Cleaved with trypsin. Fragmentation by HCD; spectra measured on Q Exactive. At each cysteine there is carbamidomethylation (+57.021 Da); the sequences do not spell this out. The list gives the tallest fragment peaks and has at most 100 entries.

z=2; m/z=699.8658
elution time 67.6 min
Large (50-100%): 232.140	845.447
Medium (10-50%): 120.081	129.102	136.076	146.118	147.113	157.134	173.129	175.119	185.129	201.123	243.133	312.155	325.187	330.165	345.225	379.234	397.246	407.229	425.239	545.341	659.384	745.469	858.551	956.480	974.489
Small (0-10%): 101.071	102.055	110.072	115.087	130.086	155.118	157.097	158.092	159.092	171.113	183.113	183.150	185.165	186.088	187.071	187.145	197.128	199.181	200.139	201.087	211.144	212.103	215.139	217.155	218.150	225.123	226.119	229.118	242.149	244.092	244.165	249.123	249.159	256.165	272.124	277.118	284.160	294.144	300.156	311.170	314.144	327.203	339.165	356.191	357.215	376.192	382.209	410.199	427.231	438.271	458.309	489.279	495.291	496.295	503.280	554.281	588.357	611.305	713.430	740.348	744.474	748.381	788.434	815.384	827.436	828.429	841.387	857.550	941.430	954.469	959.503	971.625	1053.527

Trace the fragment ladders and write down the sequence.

The precursor's neutral mass is 1397.717 Da, given m/z 699.8658 and charge 2+.

The y ladder begins at 19.018 (water plus a proton) and is read from the C-terminus:
y1 175.119: +156.101 = R
y2 232.140: +57.021 = G
y3 345.225: +113.085 = L/I
y4 458.309: +113.084 = L/I
y5 545.341: +87.032 = S
y6 659.384: +114.043 = N
y7 788.434: +129.050 = E
y8 845.447: +57.013 = G
y9 974.489: +129.042 = E
Going from the last y ion to the whole peptide (MH+): 424.24 = an unread stretch

For the b series, read from the N-terminus and start from a proton (1.007):
b ion 225.123: +224.116 = an unread stretch
b ion 312.155: +87.032 = S
b ion 425.239: +113.084 = L/I
b ion 554.281: +129.042 = E
b ion 611.305: +57.024 = G
b ion 740.348: +129.043 = E
b ion 941.430: +201.082 = a gap that fits N + S (order open)

These steps get as far as [gap 224.116]SLEGENSLLGR, leaving the gaps open. Read L as L or I.

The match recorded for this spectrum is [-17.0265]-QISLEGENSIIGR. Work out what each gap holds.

224.116 = [-17.0265]-QI (calculated 224.116)
Whole peptide: calculated 1397.715 Da, measured 1397.717.

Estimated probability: 99%
Marked peaks:
imm(Q)	101.071
imm(E)	102.055
y(1)-NH3	158.092
int(IG)	171.113
int(IS-CO)	173.129
y(1)	175.119
int(IS-H2O)	183.113
int(EG)	187.071
a(2)	197.128
int(IS)	201.123
int(LE-CO)	215.139
b(2)	225.123
y(2)	232.140
int(LE)	243.133
int(EN)	244.092
a(3)	284.160
b(3)-H2O	294.144
int(LEG)	300.156
b(3)	312.155
int(SLE)	330.165
y(3)	345.225
a(4)	397.246
b(4)-H2O	407.229
b(4)	425.239
y(4)	458.309
y(5)	545.341
b(5)	554.281
b(6)	611.305
y(6)	659.384
b(7)	740.348
y(7)	788.434
y(8)-H2O	827.436
y(8)-NH3	828.429
y(8)	845.447
b(9)	941.430
y(9)-H2O	956.480
y(9)	974.489